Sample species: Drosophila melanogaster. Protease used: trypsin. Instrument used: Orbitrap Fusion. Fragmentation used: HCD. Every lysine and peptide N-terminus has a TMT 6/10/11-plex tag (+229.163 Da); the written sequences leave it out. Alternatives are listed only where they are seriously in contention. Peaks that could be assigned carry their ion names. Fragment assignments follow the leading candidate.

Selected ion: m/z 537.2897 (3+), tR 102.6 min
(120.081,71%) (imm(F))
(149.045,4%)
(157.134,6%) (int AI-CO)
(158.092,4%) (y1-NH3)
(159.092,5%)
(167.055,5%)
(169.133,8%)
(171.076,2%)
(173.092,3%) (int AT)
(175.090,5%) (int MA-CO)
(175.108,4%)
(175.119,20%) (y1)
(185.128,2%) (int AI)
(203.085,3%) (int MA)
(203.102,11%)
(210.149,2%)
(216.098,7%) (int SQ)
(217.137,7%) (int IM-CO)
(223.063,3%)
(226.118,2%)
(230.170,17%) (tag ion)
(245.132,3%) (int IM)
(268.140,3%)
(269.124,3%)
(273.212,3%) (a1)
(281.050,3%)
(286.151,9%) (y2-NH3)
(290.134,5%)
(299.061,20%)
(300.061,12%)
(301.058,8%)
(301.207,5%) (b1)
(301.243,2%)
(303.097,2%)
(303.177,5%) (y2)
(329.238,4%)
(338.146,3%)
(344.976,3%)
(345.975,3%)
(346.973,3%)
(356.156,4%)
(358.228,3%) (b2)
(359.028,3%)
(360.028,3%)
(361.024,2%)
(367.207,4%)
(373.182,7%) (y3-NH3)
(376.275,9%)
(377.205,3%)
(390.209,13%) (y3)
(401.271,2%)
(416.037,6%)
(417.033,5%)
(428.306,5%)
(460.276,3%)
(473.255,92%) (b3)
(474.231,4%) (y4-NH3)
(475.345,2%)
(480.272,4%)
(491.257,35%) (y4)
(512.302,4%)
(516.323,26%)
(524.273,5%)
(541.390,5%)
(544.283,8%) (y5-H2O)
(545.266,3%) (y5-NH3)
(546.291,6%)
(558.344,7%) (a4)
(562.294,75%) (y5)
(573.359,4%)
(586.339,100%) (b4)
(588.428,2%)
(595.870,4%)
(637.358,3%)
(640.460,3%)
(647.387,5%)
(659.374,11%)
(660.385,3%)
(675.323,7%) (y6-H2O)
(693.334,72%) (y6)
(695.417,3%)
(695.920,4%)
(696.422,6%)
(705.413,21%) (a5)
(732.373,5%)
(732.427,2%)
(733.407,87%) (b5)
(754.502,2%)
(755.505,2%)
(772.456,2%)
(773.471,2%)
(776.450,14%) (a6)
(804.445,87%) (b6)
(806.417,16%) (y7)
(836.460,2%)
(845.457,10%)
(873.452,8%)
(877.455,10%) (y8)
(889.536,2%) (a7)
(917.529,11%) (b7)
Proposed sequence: AGDLFAIMATSQR
Reliability: 99%
Modifications: only the fixed ones; Mass error: -1.5 ppm; Matched intensity: 73%; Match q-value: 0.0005; Protein: RE11181p (CG18633, Q8SXK9); Residues: 328-340; Organism: Drosophila melanogaster